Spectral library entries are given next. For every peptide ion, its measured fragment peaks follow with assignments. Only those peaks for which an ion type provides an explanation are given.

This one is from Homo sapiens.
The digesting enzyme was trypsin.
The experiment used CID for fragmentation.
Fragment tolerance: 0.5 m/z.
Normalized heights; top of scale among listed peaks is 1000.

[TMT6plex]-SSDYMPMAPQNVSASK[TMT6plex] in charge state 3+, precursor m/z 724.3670
463.2(172) y2
464.4(26) y2 M+1
530.5(258) y8++
534.3(74) y3
565.7(49) y9++
603.3(25) y4-H2O
621.4(360) y4
622.4(65) y4 M+1
680.0(140) y11++
776.0(1000) b12++
813.4(158) b5
814.4(36) b5 M+1
819.6(61) b13++
834.6(38) y6
846.0(60) b14-H2O++
855.2(22) b14++
1041.5(40) b7
1042.7(24) b7 M+1
1059.8(80) y8
1112.6(194) b8
1113.6(74) b8 M+1
Est. probability: 99%

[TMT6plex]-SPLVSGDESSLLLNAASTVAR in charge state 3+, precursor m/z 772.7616
246.2(64) y2
345.2(82) y3
446.2(150) y4
533.3(336) y5
534.3(104) y5 M+1
604.4(198) y6
605.3(49) y6 M+1
626.4(149) b4
627.4(69) b4 M+1
651.6(229) b11++
675.3(90) y7
708.1(695) b12++
755.3(179) b13-H2O++
789.4(280) y8
790.3(132) y8 M+1
857.4(1000) b15++
892.5(404) b16++
902.4(222) y9
903.6(128) y9 M+1
1071.8(143) b20++
Est. probability: 99%